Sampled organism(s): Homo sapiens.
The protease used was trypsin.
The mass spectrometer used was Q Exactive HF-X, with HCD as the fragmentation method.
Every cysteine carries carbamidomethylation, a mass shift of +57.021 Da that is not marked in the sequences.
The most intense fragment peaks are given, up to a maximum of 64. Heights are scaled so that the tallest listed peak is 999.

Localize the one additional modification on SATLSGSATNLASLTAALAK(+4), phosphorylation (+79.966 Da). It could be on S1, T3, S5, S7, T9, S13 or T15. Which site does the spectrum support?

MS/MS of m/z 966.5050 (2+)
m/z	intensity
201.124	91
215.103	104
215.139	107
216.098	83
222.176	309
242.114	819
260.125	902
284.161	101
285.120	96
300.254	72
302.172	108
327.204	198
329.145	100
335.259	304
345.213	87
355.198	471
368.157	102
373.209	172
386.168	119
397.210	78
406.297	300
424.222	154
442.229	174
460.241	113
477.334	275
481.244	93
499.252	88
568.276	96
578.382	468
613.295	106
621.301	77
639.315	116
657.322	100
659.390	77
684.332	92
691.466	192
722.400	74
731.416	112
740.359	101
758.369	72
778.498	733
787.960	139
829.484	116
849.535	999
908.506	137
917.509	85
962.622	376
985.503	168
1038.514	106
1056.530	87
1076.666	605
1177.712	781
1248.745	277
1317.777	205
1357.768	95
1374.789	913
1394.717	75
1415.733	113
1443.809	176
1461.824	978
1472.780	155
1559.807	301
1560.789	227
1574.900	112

Ion(s) b5 at 460.241 and y15 at 1472.780: match for S7, no match for S5. S7, not T9, is consistent with y12 at 1177.712 and y13 at 1248.745. Agreement with b3 at 260.125, b4 at 373.209 and y16 at 1559.807 is found for S7 but not for T3. The site turns out to be S7: SATLSGS(ph)ATNLASLTAALAK(+4).

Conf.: 99%
Peaks accounted for: 201.124 = internal LS; 215.139 = internal TL; 216.098 = internal TN; 222.176 = y2; 242.114 = b3-H2O; 260.125 = b3; 284.161 = internal TLS-H2O; 302.172 = internal TLS; 327.204 = internal AALA; 335.259 = y3; 345.213 = a4; 355.198 = b4-H2O; 373.209 = b4; 406.297 = y4; 442.229 = b5-H2O; 460.241 = b5; 477.334 = y5; 499.252 = b6-H2O; 578.382 = y6; 657.322 = b8-H3PO4; 659.390 = y14-H3PO4^2; 691.466 = y7; 731.416 = y16-H3PO4^2; 758.369 = b9-H3PO4; 778.498 = y8; 787.960 = y17-H3PO4^2; 849.535 = y9; 917.509 = precursor-H3PO4^2; 962.622 = y10; 985.503 = b11-H3PO4; 1056.530 = b12-H3PO4; 1076.666 = y11; 1177.712 = y12; 1248.745 = y13; 1317.777 = y14-H3PO4; 1374.789 = y15-H3PO4; 1461.824 = y16-H3PO4; 1472.780 = y15; 1559.807 = y16; 1574.900 = y17-H3PO4